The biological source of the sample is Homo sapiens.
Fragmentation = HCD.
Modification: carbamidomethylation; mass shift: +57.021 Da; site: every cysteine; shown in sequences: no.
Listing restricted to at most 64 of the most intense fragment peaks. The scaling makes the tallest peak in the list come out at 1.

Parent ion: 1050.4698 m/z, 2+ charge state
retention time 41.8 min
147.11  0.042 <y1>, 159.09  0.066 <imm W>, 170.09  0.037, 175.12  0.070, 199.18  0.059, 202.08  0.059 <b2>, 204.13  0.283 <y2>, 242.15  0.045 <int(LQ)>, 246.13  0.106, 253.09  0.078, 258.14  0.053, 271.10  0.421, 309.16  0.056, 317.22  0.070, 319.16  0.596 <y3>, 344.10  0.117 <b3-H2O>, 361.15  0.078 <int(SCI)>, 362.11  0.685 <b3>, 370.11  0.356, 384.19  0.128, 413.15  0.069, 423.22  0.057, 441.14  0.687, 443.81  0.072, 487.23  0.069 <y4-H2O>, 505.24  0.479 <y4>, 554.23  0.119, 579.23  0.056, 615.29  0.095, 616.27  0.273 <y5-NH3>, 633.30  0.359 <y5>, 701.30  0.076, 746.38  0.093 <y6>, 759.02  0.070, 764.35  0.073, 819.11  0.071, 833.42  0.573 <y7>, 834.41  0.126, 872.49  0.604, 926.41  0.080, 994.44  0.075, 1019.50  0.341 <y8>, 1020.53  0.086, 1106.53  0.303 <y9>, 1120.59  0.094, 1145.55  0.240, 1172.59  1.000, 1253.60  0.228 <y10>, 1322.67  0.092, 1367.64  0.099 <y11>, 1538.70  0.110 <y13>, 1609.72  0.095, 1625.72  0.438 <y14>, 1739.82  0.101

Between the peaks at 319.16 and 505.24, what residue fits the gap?
Gap 186.08: tryptophan (W), residue mass 186.08.

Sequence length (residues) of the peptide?
18 amino acid residues.

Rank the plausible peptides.
NSCISGNNFSWSLQWN(deam)GK
How sure: 0.99

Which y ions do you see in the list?
y1, y2, y3, y4, y5, y6, y7, y8, y9, y10, y11, y13 and y14.

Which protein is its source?
Tripartite motif-containing protein 16 (TRIM16, O95361), residues 457 to 474.

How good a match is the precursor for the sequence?
With a calculated m/z of 1050.4656, the error comes to +4.0 ppm.

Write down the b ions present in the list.
b2 and b3.